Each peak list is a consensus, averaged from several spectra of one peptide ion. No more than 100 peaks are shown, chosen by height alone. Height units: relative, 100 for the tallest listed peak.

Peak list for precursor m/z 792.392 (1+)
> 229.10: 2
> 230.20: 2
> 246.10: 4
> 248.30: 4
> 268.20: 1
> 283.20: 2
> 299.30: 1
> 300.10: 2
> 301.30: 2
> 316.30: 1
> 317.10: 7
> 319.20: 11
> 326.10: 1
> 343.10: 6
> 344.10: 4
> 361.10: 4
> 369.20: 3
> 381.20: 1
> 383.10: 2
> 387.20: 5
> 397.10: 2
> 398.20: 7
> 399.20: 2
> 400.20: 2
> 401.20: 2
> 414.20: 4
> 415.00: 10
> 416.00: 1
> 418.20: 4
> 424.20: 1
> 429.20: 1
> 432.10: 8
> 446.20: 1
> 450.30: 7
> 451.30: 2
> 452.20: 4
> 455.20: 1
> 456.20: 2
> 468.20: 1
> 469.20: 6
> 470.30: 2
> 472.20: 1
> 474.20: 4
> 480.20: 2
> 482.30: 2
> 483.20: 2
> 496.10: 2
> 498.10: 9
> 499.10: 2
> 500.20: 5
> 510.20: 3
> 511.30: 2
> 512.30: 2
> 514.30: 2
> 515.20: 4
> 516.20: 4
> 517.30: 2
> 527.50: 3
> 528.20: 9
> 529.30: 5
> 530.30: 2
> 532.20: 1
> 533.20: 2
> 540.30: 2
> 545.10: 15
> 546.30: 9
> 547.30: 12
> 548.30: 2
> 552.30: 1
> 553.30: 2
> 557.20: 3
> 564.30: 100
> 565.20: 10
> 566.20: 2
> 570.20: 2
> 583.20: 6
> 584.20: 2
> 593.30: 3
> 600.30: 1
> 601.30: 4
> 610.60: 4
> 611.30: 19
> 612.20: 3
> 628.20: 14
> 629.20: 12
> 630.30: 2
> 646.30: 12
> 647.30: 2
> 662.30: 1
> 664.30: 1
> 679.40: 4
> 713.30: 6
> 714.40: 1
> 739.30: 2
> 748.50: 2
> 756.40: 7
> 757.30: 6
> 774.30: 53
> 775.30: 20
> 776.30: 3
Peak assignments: y3 +ATK at 319.20, y5 +NM at 564.30, b5 at 545.10, b6 +T at 646.30, y5-NH3 at 547.30, b6-H2O at 628.20, precursor-H2O at 774.30, y5-NH3 13C at 548.30, y5 13C at 565.20, b6 13C at 647.30
Interpretation: LDNMATK [secure]
Calculated monoisotopic mass: 791.3847 Da
Explained intensity: 41%
Bonds covered: 4 of 6

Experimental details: The origin of the sample is Escherichia coli. Fragmentation method: CID. Fragment m/z values are accurate only to about 0.5.